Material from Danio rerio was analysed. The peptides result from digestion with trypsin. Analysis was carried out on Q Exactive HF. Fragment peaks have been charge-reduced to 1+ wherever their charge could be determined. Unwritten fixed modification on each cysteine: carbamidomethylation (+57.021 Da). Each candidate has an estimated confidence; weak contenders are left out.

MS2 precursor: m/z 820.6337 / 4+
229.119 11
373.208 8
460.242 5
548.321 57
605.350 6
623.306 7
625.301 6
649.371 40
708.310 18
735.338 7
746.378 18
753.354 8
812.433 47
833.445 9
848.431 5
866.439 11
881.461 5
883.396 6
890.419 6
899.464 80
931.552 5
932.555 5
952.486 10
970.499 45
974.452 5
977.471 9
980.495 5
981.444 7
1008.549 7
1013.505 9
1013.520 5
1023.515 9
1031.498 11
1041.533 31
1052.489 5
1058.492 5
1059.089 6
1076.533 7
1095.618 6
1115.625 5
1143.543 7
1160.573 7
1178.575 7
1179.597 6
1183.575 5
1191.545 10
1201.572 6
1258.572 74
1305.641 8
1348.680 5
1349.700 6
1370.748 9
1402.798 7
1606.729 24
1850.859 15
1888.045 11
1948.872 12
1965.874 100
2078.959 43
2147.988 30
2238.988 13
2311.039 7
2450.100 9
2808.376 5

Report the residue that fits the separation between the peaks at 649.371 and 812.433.
Here the gap is 163.062, a match for tyrosine (Y) with its residue mass of 163.063.

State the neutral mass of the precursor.
The calculation (m/z − 1.00728) × 4 returns 3278.506 Da.

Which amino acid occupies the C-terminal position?
Arginine [R].

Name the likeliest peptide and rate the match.
SLTDAHQLNYDPHNPFDICAASYTPLYR - 0.99

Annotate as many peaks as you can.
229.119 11 int. DI
373.208 8 unknown
460.242 5 unknown
548.321 57 y4
605.350 6 unknown
623.306 7 unknown
625.301 6 b6
649.371 40 y5
708.310 18 int. PHNPFD
735.338 7 b7-H2O
746.378 18 unknown
753.354 8 b7
812.433 47 y6
833.445 9 unknown
848.431 5 b8-H2O
866.439 11 b8
881.461 5 y7-H2O
883.396 6 unknown
890.419 6 unknown
899.464 80 y7
931.552 5 unknown
932.555 5 unknown
952.486 10 y8-H2O
970.499 45 y8
974.452 5 unknown
977.471 9 unknown
980.495 5 unknown
981.444 7 b26 3+
1008.549 7 unknown
1013.505 9 unknown
1013.520 5 unknown
1023.515 9 unknown
1031.498 11 unknown
1041.533 31 y9
1052.489 5 unknown
1058.492 5 unknown
1059.089 6 unknown
1076.533 7 unknown
1095.618 6 unknown
1115.625 5 unknown
1143.543 7 b10
1160.573 7 unknown
1178.575 7 unknown
1179.597 6 unknown
1183.575 5 unknown
1191.545 10 unknown
1201.572 6 y10
1258.572 74 b11
1305.641 8 unknown
1348.680 5 unknown
1349.700 6 unknown
1370.748 9 unknown
1402.798 7 unknown
1606.729 24 b14
1850.859 15 b16
1888.045 11 unknown
1948.872 12 unknown
1965.874 100 b17
2078.959 43 b18
2147.988 30 unknown
2238.988 13 b19
2311.039 7 unknown
2450.100 9 b22-H2O
2808.376 5 unknown